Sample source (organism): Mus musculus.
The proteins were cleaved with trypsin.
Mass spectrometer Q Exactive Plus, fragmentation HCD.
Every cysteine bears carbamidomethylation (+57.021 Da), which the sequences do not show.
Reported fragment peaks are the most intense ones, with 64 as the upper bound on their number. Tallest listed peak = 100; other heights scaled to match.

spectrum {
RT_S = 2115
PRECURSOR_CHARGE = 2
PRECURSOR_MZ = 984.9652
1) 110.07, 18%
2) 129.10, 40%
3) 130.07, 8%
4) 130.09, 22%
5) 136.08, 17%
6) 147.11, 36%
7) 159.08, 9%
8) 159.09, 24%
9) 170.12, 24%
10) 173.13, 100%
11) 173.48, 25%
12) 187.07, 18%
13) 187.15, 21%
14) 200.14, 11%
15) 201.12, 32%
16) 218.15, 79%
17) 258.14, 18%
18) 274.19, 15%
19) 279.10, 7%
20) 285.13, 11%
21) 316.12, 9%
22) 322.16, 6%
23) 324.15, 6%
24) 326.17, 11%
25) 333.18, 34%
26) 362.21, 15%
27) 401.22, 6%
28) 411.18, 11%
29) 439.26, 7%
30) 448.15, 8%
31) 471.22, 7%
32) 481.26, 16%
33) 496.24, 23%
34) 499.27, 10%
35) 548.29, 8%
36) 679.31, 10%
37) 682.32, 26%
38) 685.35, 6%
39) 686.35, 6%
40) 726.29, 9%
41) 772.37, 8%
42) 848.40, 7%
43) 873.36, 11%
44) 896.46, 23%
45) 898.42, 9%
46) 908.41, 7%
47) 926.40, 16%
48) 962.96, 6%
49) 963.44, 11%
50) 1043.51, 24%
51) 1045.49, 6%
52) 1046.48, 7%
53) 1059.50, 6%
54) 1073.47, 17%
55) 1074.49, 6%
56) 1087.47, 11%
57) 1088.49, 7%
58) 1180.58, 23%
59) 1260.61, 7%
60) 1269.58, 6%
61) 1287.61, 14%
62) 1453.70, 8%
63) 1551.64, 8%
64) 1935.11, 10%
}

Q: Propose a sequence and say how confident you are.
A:
* SLGEESWHFK(hib)WYDAK: 90%

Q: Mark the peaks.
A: a2 at 173.13 | y2 at 218.15 | y1-H2O at 129.10 | y1 at 147.11 | y3 at 333.18 | b2 at 201.12 | y5 at 682.32 | y7 at 1043.51 | imm. W at 159.09 | y8 at 1180.58 | y6 at 896.46 | y4 at 496.24 | y1-NH3 at 130.09 | imm. H at 110.07 | GE internal at 187.07 | b3 at 258.14 | b9 at 1073.47 | imm. Y at 136.08 | b8 at 926.40 | FK(hib) internal at 362.21 | b10 at 1287.61 | y2-H2O at 200.14 | SWH internal at 411.18 | HF internal at 285.13 | HFK(hib) internal at 499.27 | K(hib)WYD internal at 679.31 | GEE internal at 316.12 | GE-CO internal at 159.08 | y10 at 1453.70 | FK(hib)W internal at 548.29 | WHF internal at 471.22 | YD internal at 279.10 | WH internal at 324.15 | K(hib)W internal at 401.22 | b10-H2O at 1269.58 | WHFK(hib) internal at 685.35

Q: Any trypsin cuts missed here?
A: It has none.

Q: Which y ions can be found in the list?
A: y1, y2, y3, y4, y5, y6, y7, y8 and y10.

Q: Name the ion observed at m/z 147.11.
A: m/z 147.11 is labelled y1, which refers to the last residue (K), charge 1+.